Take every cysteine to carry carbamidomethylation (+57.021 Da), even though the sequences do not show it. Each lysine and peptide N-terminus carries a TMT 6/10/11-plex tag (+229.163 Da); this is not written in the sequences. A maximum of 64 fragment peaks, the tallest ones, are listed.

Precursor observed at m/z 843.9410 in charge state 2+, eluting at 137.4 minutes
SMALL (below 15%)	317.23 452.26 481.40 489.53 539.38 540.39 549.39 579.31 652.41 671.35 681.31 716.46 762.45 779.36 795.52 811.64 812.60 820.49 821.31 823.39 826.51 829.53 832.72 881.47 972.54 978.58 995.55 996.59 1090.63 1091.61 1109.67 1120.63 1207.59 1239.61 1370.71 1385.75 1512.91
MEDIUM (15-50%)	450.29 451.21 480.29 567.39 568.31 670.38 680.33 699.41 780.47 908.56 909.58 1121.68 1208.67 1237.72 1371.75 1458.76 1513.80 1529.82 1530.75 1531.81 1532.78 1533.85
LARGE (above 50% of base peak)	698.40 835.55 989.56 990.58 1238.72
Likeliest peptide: SYSMPISIEFQR
Confidence: high, 99%
Formula: C73[13C]4H120N17[15N]O22S
Share of listed intensity explained: 40%
Cleavages seen: 10 of 11
From protein: Protein lin-9 homolog (LIN9, Q5TKA1)
Location: 375-386
Taxon: Homo sapiens
Labelled peaks: 450.29 y3, 579.31 y4, 779.36 y6, 989.56 y8, 1120.63 y9, 1207.59 y10, 1370.71 y11, 317.23 b1, 480.29 b2, 567.39 b3, 698.40 b4, 795.52 b5, 908.56 b6, 995.55 b7, 1237.72 b9, 1512.91 b11, 762.45 y6-NH3, 972.54 y8-NH3, 549.39 b3-H2O, 680.33 b4-H2O, 978.58 b7-NH3, 1090.63 b8-H2O, 539.38 a3, 670.38 a4, 481.40 b2 isotope, 568.31 b3 isotope, 699.41 b4 isotope, 1091.61 b8-H2O isotope

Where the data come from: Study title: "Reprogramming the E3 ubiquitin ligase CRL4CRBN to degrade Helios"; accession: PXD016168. Taxon: Homo sapiens. Recorded for this sample: run type: fraction series; strain: Jurkat; material: cells; health: T-cell acute lymphoblastic leukemia cell line; time: 4 hours; tmt channels: vehicle (DMSO) x3, ALV1 1 µM, ALV2 1 µM; fraction: 23. Digestion enzyme: trypsin. The spectra come from Orbitrap Fusion Lumos, and fragmentation was by CID. Low-resolution MS/MS; allow 0.5 m/z on fragment masses.